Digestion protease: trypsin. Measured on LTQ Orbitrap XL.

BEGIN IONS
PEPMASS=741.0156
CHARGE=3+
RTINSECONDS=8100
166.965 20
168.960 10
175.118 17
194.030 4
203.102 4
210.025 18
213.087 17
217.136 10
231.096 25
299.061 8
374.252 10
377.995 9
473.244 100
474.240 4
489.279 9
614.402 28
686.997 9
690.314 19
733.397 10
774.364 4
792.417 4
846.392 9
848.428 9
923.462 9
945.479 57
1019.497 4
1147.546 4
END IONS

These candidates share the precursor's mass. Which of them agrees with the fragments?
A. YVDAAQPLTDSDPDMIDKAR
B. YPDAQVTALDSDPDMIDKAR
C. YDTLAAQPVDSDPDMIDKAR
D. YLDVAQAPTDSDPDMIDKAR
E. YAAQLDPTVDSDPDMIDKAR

B fits best.

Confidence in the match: confident
Annotation: y1+ (175.118), internal PD (213.087), y3+ (374.252), y8++ (473.244), y4+ (489.279), y6+ (733.397), y14++ (774.364), b8+ (846.392), y7+ (848.428), y17++ (923.462), y8+ (945.479), y10+ (1147.546)